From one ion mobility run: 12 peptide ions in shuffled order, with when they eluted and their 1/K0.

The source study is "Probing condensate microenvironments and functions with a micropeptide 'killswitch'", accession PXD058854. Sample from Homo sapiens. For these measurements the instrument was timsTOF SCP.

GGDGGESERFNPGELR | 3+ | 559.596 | 23.9 min | 0.810
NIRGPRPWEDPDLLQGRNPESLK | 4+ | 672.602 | 34.8 min | 0.930
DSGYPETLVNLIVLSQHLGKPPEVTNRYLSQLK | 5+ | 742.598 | 59.7 min | 0.976
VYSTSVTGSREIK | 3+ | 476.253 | 16.8 min | 0.830
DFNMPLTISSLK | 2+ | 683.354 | 49.2 min | 0.967
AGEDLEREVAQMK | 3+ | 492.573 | 29.1 min | 0.802
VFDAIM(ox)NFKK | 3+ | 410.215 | 36.6 min | 0.723
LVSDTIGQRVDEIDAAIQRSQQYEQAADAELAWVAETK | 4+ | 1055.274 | 60.3 min | 1.255
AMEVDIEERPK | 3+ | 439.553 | 22.3 min | 0.742
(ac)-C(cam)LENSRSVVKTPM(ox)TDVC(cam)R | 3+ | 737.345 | 21.3 min | 0.945
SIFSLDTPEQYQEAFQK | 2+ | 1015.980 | 47.0 min | 1.179
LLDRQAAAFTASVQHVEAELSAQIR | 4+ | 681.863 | 57.4 min | 0.939